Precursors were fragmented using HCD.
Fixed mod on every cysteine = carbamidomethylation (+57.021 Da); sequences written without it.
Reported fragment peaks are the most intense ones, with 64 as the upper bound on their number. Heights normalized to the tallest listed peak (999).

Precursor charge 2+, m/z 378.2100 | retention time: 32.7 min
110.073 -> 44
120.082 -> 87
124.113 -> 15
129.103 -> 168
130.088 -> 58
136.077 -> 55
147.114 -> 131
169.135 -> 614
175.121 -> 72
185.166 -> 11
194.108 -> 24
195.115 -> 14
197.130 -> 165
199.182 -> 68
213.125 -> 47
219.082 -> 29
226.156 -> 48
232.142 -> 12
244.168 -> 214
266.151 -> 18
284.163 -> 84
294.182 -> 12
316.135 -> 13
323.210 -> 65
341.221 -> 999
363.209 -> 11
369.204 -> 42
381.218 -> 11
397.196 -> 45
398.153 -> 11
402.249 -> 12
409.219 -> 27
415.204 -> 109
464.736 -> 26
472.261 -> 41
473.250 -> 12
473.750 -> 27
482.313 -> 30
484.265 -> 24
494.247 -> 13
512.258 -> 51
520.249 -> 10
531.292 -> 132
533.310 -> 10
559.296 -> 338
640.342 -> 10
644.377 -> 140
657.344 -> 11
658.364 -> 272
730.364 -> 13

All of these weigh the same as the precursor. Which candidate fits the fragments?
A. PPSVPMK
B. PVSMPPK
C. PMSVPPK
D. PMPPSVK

B. Ion types: b and y; matched: 4 for A, 10 for B, 7 for C and 2 for D.

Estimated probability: 0.90
Annotation:
ion	m/z
y1+	147.114
y2+	244.168
y3+	341.221
y4+	472.261
y5+	559.296
y6+	658.364
b2+	197.130
b3+	284.163
b4+	415.204
b5+	512.258
y1-H2O+	129.103
y1-NH3+	130.088
y2-H2O+	226.156
y3-H2O+	323.210
b3-H2O+	266.151
b4-H2O+	397.196
b5-H2O+	494.247
a2+	169.135
a5+	484.265
precursor-H2O++	369.204
PP internal	195.115
SM internal	219.082
SMP internal	316.135